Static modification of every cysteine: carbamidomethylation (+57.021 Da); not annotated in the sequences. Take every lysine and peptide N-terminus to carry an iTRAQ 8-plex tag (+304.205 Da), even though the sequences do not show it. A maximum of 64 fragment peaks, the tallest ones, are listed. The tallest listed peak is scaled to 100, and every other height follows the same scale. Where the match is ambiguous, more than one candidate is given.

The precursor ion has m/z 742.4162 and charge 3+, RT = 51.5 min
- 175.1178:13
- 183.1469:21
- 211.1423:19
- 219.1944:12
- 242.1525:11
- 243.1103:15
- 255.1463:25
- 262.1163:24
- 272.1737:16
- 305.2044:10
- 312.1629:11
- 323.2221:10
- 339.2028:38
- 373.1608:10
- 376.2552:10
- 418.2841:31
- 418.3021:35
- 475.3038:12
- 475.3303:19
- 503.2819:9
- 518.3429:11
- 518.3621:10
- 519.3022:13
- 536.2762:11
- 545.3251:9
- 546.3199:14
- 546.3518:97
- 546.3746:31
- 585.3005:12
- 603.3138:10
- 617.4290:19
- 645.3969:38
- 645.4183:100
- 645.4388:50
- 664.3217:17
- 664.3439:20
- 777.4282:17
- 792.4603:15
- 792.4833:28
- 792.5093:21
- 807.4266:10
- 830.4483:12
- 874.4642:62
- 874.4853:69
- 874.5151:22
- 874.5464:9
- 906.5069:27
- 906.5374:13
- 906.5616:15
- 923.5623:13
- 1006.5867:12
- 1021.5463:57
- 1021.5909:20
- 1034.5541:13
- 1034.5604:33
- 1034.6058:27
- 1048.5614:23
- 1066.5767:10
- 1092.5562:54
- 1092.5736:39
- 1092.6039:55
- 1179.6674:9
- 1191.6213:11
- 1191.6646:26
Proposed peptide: LGAVFNQVAFPLQYTPR
Match confidence: almost certain, 99%
Mods: only the fixed ones
Error: -2.0 ppm
Share of listed intensity explained: 44%
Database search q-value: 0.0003
Species: Felis catus
Order taken from the database: G2-A3, Y14-T15
Fragment annotation:
645.4183	b4
546.3518	b3
874.4853	y7
1021.5463	y8
1092.5736	y9
339.2028	internal PLQ
418.3021	b1
792.4833	b5
1034.6058	b7
1191.6646	y10
255.1463	y2-NH3
664.3439	y5
617.4290	a4
777.4282	y6
272.1737	y2
175.1178	y1
906.5374	b6
536.2762	y4
518.3621	a3
603.3138	internal PLQYT

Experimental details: The material is from Felis catus. Sample details: time: 7 days post-infection. For digestion, trypsin was used. Instrument: TripleTOF 5600.